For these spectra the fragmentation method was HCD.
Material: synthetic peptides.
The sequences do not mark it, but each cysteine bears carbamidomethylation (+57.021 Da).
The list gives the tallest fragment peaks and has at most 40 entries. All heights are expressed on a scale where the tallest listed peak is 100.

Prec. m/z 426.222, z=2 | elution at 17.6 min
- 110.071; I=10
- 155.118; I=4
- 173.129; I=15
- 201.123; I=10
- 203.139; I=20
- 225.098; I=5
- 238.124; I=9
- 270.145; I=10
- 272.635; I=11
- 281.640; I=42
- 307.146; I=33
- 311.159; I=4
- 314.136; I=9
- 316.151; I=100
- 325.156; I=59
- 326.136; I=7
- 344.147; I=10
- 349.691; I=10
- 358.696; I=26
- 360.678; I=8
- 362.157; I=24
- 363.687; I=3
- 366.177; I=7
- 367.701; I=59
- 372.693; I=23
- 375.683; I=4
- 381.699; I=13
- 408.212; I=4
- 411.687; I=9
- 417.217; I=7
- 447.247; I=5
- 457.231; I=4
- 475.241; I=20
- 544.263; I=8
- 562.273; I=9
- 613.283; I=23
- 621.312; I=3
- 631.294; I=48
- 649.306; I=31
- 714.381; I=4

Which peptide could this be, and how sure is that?
HSHISSIA
How sure: near certain

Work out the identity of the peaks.
203.139 is y2 +IA | 714.381 is y7 | 225.098 is b2 +HS | 362.157 is b3 +H | 475.241 is b4 +I | 238.124 is b4^2 | 562.273 is b5 +S | 281.640 is b5^2 | 649.306 is b6 +S | 325.156 is b6^2 | 381.699 is b7^2 +I | 344.147 is b3-18 | 457.231 is b4-18 | 544.263 is b5-18 | 272.635 is b5-18^2 | 631.294 is b6-18 | 316.151 is b6-18^2 | 372.693 is b7-18^2 | 447.247 is a4 | 621.312 is a6 | 417.217 is precursor-18^2 | 173.129 is internal IS-28 | 201.123 is internal IS | 110.071 is imm. H